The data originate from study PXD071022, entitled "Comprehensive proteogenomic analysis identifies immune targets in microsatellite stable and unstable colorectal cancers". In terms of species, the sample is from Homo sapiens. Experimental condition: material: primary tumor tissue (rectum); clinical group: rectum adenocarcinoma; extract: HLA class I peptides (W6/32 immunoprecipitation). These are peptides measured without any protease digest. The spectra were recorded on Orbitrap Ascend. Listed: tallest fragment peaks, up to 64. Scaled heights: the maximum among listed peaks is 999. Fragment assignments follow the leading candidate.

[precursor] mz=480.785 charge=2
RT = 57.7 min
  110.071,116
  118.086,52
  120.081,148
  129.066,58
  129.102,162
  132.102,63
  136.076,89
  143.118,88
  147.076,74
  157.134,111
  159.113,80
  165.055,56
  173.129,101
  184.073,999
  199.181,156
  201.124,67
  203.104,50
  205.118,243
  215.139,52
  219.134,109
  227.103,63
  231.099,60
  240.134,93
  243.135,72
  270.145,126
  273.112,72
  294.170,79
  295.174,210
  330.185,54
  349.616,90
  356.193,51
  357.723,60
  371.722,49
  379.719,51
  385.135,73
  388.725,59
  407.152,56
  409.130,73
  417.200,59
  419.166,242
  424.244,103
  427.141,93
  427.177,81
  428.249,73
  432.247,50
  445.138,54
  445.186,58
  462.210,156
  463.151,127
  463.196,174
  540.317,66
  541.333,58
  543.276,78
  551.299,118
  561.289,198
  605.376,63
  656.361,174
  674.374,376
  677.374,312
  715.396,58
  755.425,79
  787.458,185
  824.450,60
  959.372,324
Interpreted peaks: 132.102 [y_1+], 219.134 [y_2+], 356.193 [y_3+], 540.317 [y_5+], 677.374 [y_6+], 388.725 [y_7++], 424.244 [y_8++], 605.376 [b_6+], 371.722 [b_7++], 201.124 [y_2-H2O+], 330.185 [y_6-H2O++], 379.719 [y_7-H2O++], 157.134 [a_2+], 110.071 [immonium H]
Rank 1: LAVHIAHSL (confidence 0.99)
Calculated monoisotopic mass: 959.5553 Da
Intensity explained: 17%
Bond coverage: 7 of 8
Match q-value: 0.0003
Protein: Alanyl-tRNA editing protein Aarsd1 (AARSD1, Q9BTE6)